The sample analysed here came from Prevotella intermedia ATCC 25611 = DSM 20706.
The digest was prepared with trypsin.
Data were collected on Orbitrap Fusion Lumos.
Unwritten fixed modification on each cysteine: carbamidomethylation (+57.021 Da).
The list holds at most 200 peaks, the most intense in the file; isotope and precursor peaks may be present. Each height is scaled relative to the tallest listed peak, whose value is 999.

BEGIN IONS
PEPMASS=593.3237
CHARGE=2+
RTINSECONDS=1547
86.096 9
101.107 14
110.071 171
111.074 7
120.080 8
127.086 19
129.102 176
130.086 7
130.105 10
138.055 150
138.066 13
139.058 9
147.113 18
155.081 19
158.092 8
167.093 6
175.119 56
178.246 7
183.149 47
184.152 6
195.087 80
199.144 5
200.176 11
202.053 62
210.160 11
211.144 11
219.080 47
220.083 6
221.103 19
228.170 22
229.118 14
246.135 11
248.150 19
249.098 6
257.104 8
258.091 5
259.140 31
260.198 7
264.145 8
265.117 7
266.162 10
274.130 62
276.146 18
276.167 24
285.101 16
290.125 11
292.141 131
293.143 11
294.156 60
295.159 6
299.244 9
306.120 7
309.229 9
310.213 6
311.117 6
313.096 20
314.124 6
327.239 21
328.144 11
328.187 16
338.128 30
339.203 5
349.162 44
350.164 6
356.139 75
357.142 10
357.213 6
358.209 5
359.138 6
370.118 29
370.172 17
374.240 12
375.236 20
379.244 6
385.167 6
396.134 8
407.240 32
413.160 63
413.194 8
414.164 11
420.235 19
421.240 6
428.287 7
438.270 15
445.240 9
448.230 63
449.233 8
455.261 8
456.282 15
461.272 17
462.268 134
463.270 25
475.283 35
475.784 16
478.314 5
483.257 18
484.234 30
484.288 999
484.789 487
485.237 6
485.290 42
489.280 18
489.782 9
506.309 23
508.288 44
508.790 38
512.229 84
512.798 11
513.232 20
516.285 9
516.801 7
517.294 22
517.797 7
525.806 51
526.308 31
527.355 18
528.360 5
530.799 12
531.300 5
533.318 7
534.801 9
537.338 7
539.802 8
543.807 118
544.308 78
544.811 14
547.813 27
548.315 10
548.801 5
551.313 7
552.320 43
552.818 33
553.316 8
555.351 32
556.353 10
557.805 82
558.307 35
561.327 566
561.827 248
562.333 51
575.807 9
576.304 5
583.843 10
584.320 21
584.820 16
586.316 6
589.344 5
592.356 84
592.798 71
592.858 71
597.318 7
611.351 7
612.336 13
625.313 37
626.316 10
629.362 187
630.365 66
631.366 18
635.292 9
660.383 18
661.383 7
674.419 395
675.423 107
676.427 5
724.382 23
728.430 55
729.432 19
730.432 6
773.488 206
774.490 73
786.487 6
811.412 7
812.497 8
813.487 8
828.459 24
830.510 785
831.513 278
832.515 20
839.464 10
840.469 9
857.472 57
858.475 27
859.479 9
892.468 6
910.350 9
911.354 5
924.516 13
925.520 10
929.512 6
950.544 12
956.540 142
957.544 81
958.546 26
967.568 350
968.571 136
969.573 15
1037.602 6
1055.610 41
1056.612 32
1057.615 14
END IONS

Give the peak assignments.
175.119 is y1, 276.167 is y2, 375.236 is y3, 462.268 is y4, 674.419 is y6, 773.488 is y7, 830.510 is y8, 967.568 is y9, 484.288 is y9^2, 557.805 is y10^2, 219.080 is b2, 356.139 is b3, 413.160 is b4, 512.229 is b5, 625.313 is b6, 724.382 is b7, 811.412 is b8, 158.092 is y1-17, 259.140 is y2-17, 358.209 is y3-17, 445.240 is y4-17, 812.497 is y8-18, 813.487 is y8-17, 950.544 is y9-17, 475.283 is y9-18^2, 525.806 is y10-64^2, 548.801 is y10-18^2, 155.081 is b2-64, 292.141 is b3-64, 338.128 is b3-18, 349.162 is b4-64, 448.230 is b5-64, 660.383 is b7-64, 892.468 is b9-18, 328.144 is a3, 385.167 is a4, 484.234 is a5, 597.318 is a6, 561.327 is prec-64^2, 584.320 is prec-18^2, 167.093 is int HG-28, 195.087 is int HG, 257.104 is int M(+15.99)H-28, 285.101 is int M(+15.99)H, 294.156 is int HGV, 407.240 is int HGVL, 86.096 is imm L/I, 110.071 is imm H, 111.074 is imm H 13C, 220.083 is b2 13C, 293.143 is b3-64 13C, 295.159 is int HGV 13C, 350.164 is b4-64 13C, 357.142 is b3 13C, 414.164 is b4 13C, 449.233 is b5-64 13C, 463.270 is y4 13C, 475.784 is y9-18^2 13C, 484.789 is y9^2 13C, 485.237 is a5 13C, 485.290 is y9^2 13C2, 513.232 is b5 13C, 526.308 is y10-64^2 13C, 558.307 is y10^2 13C, 561.827 is prec-64^2 13C, 562.333 is prec-64^2 13C2, 584.820 is prec-18^2 13C, 626.316 is b6 13C, 661.383 is b7-64 13C, 675.423 is y6 13C, 676.427 is y6 13C2, 774.490 is y7 13C, 831.513 is y8 13C, 832.515 is y8 13C2, 968.571 is y9 13C, 969.573 is y9 13C2

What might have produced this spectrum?
AM(+15.99)HGVLVSVTR
Estimated probability: 0.99

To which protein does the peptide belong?
Ribosome-binding factor A (rbfA, A0A2A6EHU8), residues 27 to 37.

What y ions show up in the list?
y1, y2, y3, y4, y6, y7, y8, y9 and y10.

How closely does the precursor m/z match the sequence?
A theoretical m/z of 593.3241 puts the error at -0.6 ppm.

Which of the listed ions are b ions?
b2, b3, b4, b5, b6, b7 and b8.